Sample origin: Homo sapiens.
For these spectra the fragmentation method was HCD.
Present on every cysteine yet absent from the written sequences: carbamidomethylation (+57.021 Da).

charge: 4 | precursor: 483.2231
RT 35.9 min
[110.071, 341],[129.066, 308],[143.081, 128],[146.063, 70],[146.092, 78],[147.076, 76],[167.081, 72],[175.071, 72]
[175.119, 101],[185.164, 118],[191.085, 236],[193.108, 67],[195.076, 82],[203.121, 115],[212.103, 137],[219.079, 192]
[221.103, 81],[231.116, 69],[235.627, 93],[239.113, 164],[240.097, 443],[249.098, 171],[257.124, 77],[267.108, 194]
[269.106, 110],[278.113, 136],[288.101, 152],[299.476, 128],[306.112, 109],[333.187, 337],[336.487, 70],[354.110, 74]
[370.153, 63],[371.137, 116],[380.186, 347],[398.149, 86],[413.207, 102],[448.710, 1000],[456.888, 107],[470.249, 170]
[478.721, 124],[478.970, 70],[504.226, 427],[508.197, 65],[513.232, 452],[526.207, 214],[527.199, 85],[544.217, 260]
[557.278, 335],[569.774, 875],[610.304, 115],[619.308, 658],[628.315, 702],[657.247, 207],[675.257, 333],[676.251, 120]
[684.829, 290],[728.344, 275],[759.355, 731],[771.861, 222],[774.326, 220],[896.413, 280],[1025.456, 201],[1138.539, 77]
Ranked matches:
  QQMSSMVIEHMASHGTR [99%]
PTMs: none
Calculated mass: 1928.8655 Da
Precursor error: -1.2 ppm
Matched intensity: 85%
Bonds covered: 14 of 16
Taxon: Homo sapiens
Observed mass: 1928.863 Da
Labelled peaks: [(110.07, "imm(H)"), (147.08, "internal SS-CO"), (175.07, "internal SS"), (175.12, "y1"), (191.09, "internal MS-CO"), (203.12, "internal MV-CO"), (219.08, "internal MS"), (231.12, "internal MV"), (235.63, "y4²⁺"), (239.11, "b2-H2O"), (240.10, "b2-NH3"), (249.10, "internal EH-H2O"), (257.12, "b2"), (267.11, "internal EH"), (269.11, "internal HM"), (288.10, "internal MSS-H2O"), (299.48, "y8³⁺"), (306.11, "internal MSS"), (333.19, "y3"), (370.15, "b3-H2O"), (371.14, "b3-NH3"), (380.19, "y7²⁺"), (398.15, "internal EHM"), (413.21, "y11³⁺"), (448.71, "y8²⁺"), (456.89, "y12³⁺"), (470.25, "y4"), (478.72, "precursor-H2O⁴⁺"), (478.97, "precursor-NH3⁴⁺"), (504.23, "y9-H2O²⁺"), (513.23, "y9²⁺"), (544.22, "b5-H2O"), (557.28, "y5"), (569.77, "y10²⁺"), (610.30, "y6-H2O"), (619.31, "y11²⁺"), (628.32, "y6"), (675.26, "b6-H2O"), (684.83, "y12²⁺"), (728.34, "y13²⁺"), (759.36, "y7"), (771.86, "y14²⁺"), (774.33, "b7-H2O"), (896.41, "y8"), (1025.46, "y9"), (1138.54, "y10")]